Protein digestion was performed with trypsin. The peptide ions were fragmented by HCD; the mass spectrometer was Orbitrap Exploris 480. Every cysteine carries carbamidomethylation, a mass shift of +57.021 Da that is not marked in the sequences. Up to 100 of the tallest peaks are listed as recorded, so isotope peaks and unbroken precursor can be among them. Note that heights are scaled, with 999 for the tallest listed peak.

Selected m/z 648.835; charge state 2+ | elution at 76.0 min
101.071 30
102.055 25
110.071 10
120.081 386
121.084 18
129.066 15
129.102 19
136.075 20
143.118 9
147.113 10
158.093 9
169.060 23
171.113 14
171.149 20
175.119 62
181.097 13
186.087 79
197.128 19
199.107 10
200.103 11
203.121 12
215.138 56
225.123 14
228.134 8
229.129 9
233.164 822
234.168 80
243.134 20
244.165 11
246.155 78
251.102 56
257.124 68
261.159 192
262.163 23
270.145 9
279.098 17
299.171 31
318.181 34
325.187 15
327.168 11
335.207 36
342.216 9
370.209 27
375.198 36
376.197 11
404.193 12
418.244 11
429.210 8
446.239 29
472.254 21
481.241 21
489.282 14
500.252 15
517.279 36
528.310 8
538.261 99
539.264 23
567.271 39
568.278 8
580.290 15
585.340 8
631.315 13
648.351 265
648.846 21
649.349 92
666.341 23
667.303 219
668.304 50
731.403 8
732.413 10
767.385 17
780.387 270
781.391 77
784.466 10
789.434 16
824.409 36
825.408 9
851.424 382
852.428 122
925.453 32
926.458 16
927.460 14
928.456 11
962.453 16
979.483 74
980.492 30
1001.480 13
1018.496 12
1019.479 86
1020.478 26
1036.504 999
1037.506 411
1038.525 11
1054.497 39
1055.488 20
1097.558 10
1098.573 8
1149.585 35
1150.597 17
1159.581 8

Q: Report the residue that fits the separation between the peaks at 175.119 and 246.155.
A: The spacing comes out at 71.036. That corresponds to alanine (A), residue mass 71.037.

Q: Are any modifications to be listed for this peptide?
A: No, nothing to report.

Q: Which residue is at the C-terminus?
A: Arginine, symbol R.

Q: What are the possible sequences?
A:
  FIGQAIEYEAR	almost certain, 99%

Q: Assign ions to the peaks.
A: 1036.50 y9; 233.16 a2; 1037.51 y9 iso1; 120.08 immonium F; 851.42 y7; 780.39 y6; 667.30 y5; 261.16 b2; 852.43 y7 iso1; 538.26 y4; 1019.48 y9-NH3; 234.17 a2 iso1; 186.09 GQ internal; 246.16 y2; 781.39 y6 iso1; 979.48 y8; 257.12 GQA internal; 175.12 y1; 668.30 y5 iso1; 375.20 y3; 517.28 b5; 1149.59 y10; 318.18 b3; 299.17 IGQ internal; 101.07 immonium Q; 980.49 y8 iso1; 446.24 b4; 370.21 IGQA internal; 1020.48 y9-NH3 iso1; 102.06 immonium E; 539.26 y4 iso1; 262.16 b2 iso1; 481.24 y8-H2O²⁺; 136.08 immonium Y; 121.08 immonium F iso1; 1150.60 y10 iso1; 962.45 y8-NH3; 500.25 b5-NH3; 489.28 a5; 171.11 IG internal; 1018.50 y9-H2O; 200.10 QA internal; 418.24 a4; 143.12 IG-CO internal; 158.09 y1-NH3; 229.13 y2-NH3; 429.21 b4-NH3
Probably co-isolated: EIETGTVFMNR, charge 2, m/z 648.82; its peaks: 243.13 b2; 567.27 y4; 666.34 y5; 767.39 y6; 824.41 y7; 925.45 y8; 1054.50 y9